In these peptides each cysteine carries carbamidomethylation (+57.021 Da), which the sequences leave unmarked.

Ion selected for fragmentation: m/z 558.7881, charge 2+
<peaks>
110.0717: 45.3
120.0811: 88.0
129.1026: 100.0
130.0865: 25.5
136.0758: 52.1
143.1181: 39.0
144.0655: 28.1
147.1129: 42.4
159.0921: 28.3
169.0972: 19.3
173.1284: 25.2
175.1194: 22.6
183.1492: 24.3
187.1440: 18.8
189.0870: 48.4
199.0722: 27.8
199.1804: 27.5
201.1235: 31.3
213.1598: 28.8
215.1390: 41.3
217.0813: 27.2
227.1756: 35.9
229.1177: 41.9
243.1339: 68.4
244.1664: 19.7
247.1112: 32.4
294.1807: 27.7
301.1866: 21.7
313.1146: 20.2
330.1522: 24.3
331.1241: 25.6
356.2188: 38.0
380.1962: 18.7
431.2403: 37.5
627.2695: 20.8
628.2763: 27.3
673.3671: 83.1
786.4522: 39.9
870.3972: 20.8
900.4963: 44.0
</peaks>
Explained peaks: y1 at 147.11; y2 at 294.18; y3 at 431.24; y5 at 673.37; y6 at 786.45; y7 at 900.50; b2 at 217.08; b3 at 331.12; y1-H2O at 129.10; y1-NH3 at 130.09; b2-H2O at 199.07; b3-H2O at 313.11; a2 at 189.09; LL-CO internal at 199.18; LE-CO internal at 215.14; LL internal at 227.18; LE internal at 243.13; LLE internal at 356.22; LEH internal at 380.20; immonium H at 110.07; immonium F at 120.08
Best hit: DTNLLEHFK
Certainty: 99%
Formula: C50H77N13O16
Theoretical neutral mass: 1115.5611 Da
Explained intensity: 63%
Bonds covered: 6 of 8
Measured neutral mass: 1115.562 Da
Peptide ends: one end was not made by the enzyme

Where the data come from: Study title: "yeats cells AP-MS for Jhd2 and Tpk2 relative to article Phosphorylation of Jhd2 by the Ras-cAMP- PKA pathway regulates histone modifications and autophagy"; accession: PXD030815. Organism of origin: Saccharomyces cerevisiae. The peptides result from digestion with trypsin. Acquisition details: instrument Q Exactive HF, fragmentation HCD.